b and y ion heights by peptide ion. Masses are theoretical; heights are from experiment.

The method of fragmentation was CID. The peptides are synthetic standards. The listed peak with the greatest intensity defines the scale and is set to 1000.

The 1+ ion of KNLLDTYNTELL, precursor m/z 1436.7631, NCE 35
	469.313 / 20 <b4>
	584.340 / 140 <b5>
	685.388 / 60 <b6>
	848.451 / 140 <b7>
	853.430 / 20 <y7>
	962.494 / 120 <b8>
	1063.542 / 150 <b9>
	1081.541 / 20 <y9>
	1192.584 / 440 <b10>
	1194.625 / 20 <y10>
	1305.668 / 1000 <b11>
	1308.668 / 30 <y11>

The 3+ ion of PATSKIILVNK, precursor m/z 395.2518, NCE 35
	147.113 / 50 <y1>
	169.097 / 160 <b2>
	237.158 / 20 <y4^2>
	243.140 / 70 <b5^2>
	261.156 / 90 <y2>
	270.145 / 60 <b3>
	293.700 / 150 <y5^2>
	299.682 / 350 <b6^2>
	350.242 / 220 <y6^2>
	356.224 / 300 <b7^2>
	357.177 / 90 <b4>
	360.224 / 370 <y3>
	412.766 / 70 <b8^2>
	414.289 / 40 <y7^2>
	457.805 / 30 <y8^2>
	462.300 / 40 <b9^2>
	473.308 / 1000 <y4>
	485.272 / 460 <b5>
	508.329 / 1000 <y9^2>
	519.321 / 70 <b10^2>
	543.848 / 510 <y10^2>
	586.392 / 740 <y5>
	598.356 / 120 <b6>
	699.476 / 140 <y6>
	711.440 / 50 <b7>
	824.524 / 20 <b8>
	827.571 / 10 <y7>
	923.592 / 10 <b9>

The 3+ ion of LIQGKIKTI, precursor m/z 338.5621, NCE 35
	132.102 / 20 <y1>
	227.175 / 140 <b2>
	233.150 / 20 <y2>
	237.668 / 20 <y4^2>
	270.679 / 10 <b5^2>
	301.715 / 20 <y5^2>
	330.226 / 90 <y6^2>
	391.268 / 30 <b7^2>
	394.255 / 590 <y7^2>
	441.792 / 210 <b8^2>
	450.797 / 1000 <y8^2>
	474.329 / 20 <y4>
	659.445 / 30 <y6>

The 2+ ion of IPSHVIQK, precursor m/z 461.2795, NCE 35
	147.113 / 20 <y1>
	211.144 / 30 <b2>
	275.171 / 10 <y2>
	298.176 / 10 <b3>
	312.695 / 30 <y5^2>
	356.211 / 120 <y6^2>
	388.255 / 40 <y3>
	404.737 / 1000 <y7^2>
	435.235 / 10 <b4>
	487.324 / 20 <y4>
	534.303 / 30 <b5>
	624.383 / 40 <y5>
	647.388 / 40 <b6>
	711.415 / 150 <y6>
	775.446 / 50 <b7>
	808.468 / 90 <y7>

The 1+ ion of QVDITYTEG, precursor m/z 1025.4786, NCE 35
	343.161 / 40 <b3>
	456.245 / 80 <b4>
	469.193 / 50 <y4>
	557.293 / 190 <b5>
	570.241 / 60 <y5>
	683.325 / 70 <y6>
	720.356 / 280 <b6>
	798.352 / 70 <y7>
	821.404 / 340 <b7>
	897.420 / 70 <y8>
	950.447 / 1000 <b8>

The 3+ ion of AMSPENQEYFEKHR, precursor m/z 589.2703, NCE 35
	175.119 / 40 <y1>
	203.085 / 50 <b2>
	290.117 / 80 <b3>
	312.178 / 20 <y2>
	440.273 / 20 <y3>
	504.749 / 10 <y7^2>
	516.212 / 1000 <b5>
	569.315 / 30 <y4>
	625.799 / 50 <y9^2>
	690.321 / 30 <y10^2>
	738.847 / 460 <y11^2>
	758.314 / 10 <b7>
	782.363 / 840 <y12^2>
	847.883 / 20 <y13^2>

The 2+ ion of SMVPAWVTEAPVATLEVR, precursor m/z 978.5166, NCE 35
	403.230 / 20 <y3>
	516.314 / 30 <y4>
	617.362 / 50 <y5>
	672.317 / 120 <b6>
	688.399 / 50 <y6>
	735.901 / 20 <y13^2>
	771.386 / 150 <b7>
	787.467 / 20 <y7>
	819.946 / 1000 <y15^2>
	869.480 / 100 <y16^2>
	872.433 / 40 <b8>
	884.520 / 450 <y8>
	935.001 / 70 <y17^2>
	955.557 / 310 <y9>
	1001.476 / 70 <b9>
	1072.513 / 210 <b10>
	1084.600 / 100 <y10>
	1169.566 / 10 <b11>
	1185.647 / 340 <y11>
	1268.634 / 60 <b12>
	1284.716 / 190 <y12>
	1339.672 / 20 <b13>
	1440.719 / 40 <b14>
	1470.795 / 50 <y13>
	1553.803 / 20 <b15>
	1638.885 / 40 <y15>
	1781.914 / 10 <b17>

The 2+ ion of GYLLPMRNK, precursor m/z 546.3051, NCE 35
	221.092 / 120 <b2>
	261.156 / 20 <y2>
	323.179 / 60 <y5^2>
	334.176 / 510 <b3>
	379.721 / 80 <y6^2>
	417.257 / 10 <y3>
	436.263 / 130 <y7^2>
	447.260 / 70 <b4>
	517.794 / 340 <y8^2>
	645.350 / 1000 <y5>
	758.434 / 180 <y6>
	831.455 / 20 <b7>
	871.518 / 40 <y7>
	945.497 / 20 <b8>

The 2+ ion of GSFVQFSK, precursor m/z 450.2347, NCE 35
	145.061 / 50 <b2>
	147.113 / 30 <y1>
	234.145 / 80 <y2>
	292.129 / 110 <b3>
	378.208 / 1000 <y6^2>
	381.213 / 210 <y3>
	391.198 / 220 <b4>
	421.724 / 50 <y7^2>
	509.272 / 550 <y4>
	519.256 / 70 <b5>
	608.340 / 660 <y5>
	666.325 / 70 <b6>
	753.357 / 80 <b7>
	755.409 / 350 <y6>

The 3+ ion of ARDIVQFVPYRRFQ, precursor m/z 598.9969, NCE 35
	228.146 / 30 <b2>
	228.632 / 10 <b4^2>
	342.195 / 20 <b6^2>
	343.172 / 70 <b3>
	415.730 / 60 <b7^2>
	433.735 / 60 <y6^2>
	450.246 / 10 <y3>
	456.257 / 40 <b4>
	465.264 / 20 <b8^2>
	483.269 / 20 <y7^2>
	513.790 / 20 <b9^2>
	555.325 / 90 <b5>
	556.804 / 1000 <y8^2>
	620.833 / 80 <y9^2>
	670.367 / 90 <y10^2>
	673.372 / 20 <b11^2>
	683.383 / 160 <b6>
	726.909 / 320 <y11^2>
	751.423 / 30 <b12^2>
	769.410 / 10 <y5>
	784.423 / 610 <y12^2>
	824.957 / 70 <b13^2>
	830.452 / 230 <b7>
	866.463 / 110 <y6>
	929.520 / 80 <b8>

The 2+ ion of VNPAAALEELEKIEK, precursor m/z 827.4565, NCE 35
	276.155 / 10 <y2>
	311.171 / 20 <b3>
	389.239 / 30 <y3>
	453.246 / 20 <b5>
	517.334 / 60 <y4>
	524.283 / 30 <b6>
	636.856 / 20 <y11^2>
	637.367 / 30 <b7>
	646.377 / 40 <y5>
	689.882 / 20 <b13^2>
	720.901 / 1000 <y13^2>
	759.461 / 40 <y6>
	766.409 / 30 <b8>
	777.922 / 70 <y14^2>
	888.504 / 70 <y7>
	895.452 / 20 <b9>
	1008.536 / 20 <b10>
	1017.546 / 140 <y8>
	1130.630 / 120 <y9>
	1137.579 / 40 <b11>
	1201.667 / 140 <y10>
	1265.674 / 10 <b12>
	1272.705 / 80 <y11>
	1343.742 / 20 <y12>
	1378.758 / 40 <b13>
	1440.794 / 60 <y13>
	1507.800 / 30 <b14>

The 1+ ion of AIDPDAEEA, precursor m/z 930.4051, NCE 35
	397.208 / 20 <b4>
	512.235 / 30 <b5>
	583.272 / 170 <b6>
	631.257 / 470 <y6>
	712.315 / 660 <b7>
	746.284 / 270 <y7>
	841.357 / 1000 <b8>
	859.368 / 80 <y8>

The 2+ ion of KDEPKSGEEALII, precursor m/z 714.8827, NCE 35
	244.129 / 10 <b2>
	245.186 / 30 <y2>
	373.172 / 70 <b3>
	500.733 / 20 <b9^2>
	536.251 / 30 <b10^2>
	592.793 / 420 <b11^2>
	598.320 / 60 <b5>
	649.335 / 1000 <b12^2>
	650.835 / 70 <y12^2>
	685.352 / 30 <b6>
	687.392 / 40 <y6>
	742.373 / 10 <b7>
	871.416 / 30 <b8>
	1000.458 / 30 <b9>
	1056.594 / 60 <y10>
	1071.495 / 30 <b10>
	1184.579 / 130 <b11>
	1185.636 / 90 <y11>
	1300.663 / 30 <y12>

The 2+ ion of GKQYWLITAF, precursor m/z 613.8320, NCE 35
	186.124 / 10 <b2>
	237.123 / 120 <y2>
	314.182 / 10 <b3>
	338.171 / 310 <y3>
	451.255 / 290 <y4>
	477.246 / 170 <b4>
	495.774 / 40 <b8^2>
	531.293 / 480 <b9^2>
	564.339 / 420 <y5>
	585.321 / 30 <y9^2>
	663.325 / 450 <b5>
	750.419 / 170 <y6>
	776.409 / 440 <b6>
	889.493 / 1000 <b7>
	913.482 / 40 <y7>
	990.541 / 250 <b8>
	1041.540 / 40 <y8>
	1061.578 / 320 <b9>